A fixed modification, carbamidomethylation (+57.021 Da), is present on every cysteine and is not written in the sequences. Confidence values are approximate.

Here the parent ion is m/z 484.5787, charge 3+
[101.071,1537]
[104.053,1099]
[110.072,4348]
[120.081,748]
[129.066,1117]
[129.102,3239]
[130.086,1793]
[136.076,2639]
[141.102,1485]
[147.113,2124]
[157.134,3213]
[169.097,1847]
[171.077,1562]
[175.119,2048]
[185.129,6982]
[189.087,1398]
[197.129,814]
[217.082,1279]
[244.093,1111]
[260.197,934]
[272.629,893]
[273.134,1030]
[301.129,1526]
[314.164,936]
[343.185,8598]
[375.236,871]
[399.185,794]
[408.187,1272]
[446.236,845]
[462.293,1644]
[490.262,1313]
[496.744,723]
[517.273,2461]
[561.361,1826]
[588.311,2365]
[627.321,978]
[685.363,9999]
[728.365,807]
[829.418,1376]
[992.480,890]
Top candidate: HYKN[+0.9840]DTMVTTLK
Confidence in the match: 95%
Mods: deamidation on N4
Calculated mass: 1450.7126 Da
Error: +1.1 ppm
Organism: Myxococcus xanthus
Measured neutral mass: 1450.714 Da
Assigned peaks: [(104.053, "imm M"), (110.072, "imm H"), (129.102, "y1-H2O"), (130.086, "y1-NH3"), (136.076, "imm Y"), (147.113, "y1"), (260.197, "y2"), (272.629, "b4++"), (273.134, "a2"), (301.129, "b2"), (462.293, "y4"), (561.361, "y5")]

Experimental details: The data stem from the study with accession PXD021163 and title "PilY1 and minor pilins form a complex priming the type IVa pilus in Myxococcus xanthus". The sample material stems from Myxococcus xanthus DK 1622. Experimental condition: strain: DK1622 derivative. Cleaved with trypsin. Mass spectrometer: Q Exactive.